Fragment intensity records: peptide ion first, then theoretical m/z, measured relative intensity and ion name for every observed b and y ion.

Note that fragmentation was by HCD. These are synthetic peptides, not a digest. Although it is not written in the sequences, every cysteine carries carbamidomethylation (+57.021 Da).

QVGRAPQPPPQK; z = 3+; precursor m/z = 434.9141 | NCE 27
138.089	1	y2(2+)
147.113	13	y1
228.134	4	b2
275.171	1	y2
283.668	22	y5(2+)
305.177	20	b6(2+)
369.206	2	b7(2+)
372.224	17	y3
396.224	2	y7(2+)
417.733	1	b8(2+)
466.259	1	b9(2+)
469.277	40	y4
512.294	1	b5
514.785	5	b10(2+)
538.304	74	y10(2+)
566.330	100	y5
578.815	5	b11(2+)
587.838	16	y11(2+)
609.347	26	b6
737.405	6	b7
791.441	2	y7

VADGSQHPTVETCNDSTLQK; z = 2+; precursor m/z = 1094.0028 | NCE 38
147.113	11	y1
171.113	12	b2
275.171	42	y2
286.140	10	b3
343.161	7	b4
388.255	33	y3
489.303	12	y4
576.335	38	y5
691.362	7	y6
695.311	100	b7
805.405	6	y7
893.411	22	b9
965.436	10	y8
992.480	36	b10
1066.483	9	y9
1121.522	32	b11
1195.526	9	y10
1222.570	8	b12
1492.695	48	y13

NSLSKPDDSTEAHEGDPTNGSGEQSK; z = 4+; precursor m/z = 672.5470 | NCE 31
147.113	6	y1
202.082	21	b2
234.145	10	y2
315.166	15	b3
318.153	6	y6(2+)
346.664	3	y7(2+)
362.203	8	y3
402.198	8	b4
403.686	2	y8(2+)
472.720	1	b9(2+)
491.246	6	y4
502.736	3	y10(2+)
530.293	2	b5
548.267	40	y5
561.908	2	b16(3+)
610.929	2	y18(3+)
627.941	4	b18(3+)
635.299	32	y6
684.963	3	b20(3+)
691.813	4	b13(2+)
692.321	51	y7
756.334	5	b14(2+)
757.329	6	y15(2+)
784.845	5	b15(2+)
806.364	29	y8
829.369	3	y24(3+)
842.358	100	b16(2+)
858.379	5	y25(3+)
872.374	2	y17(2+)
890.885	11	b17(2+)
907.412	4	y9
915.890	3	y18(2+)
941.409	10	b18(2+)
1079.444	3	y21(2+)
1245.559	3	b12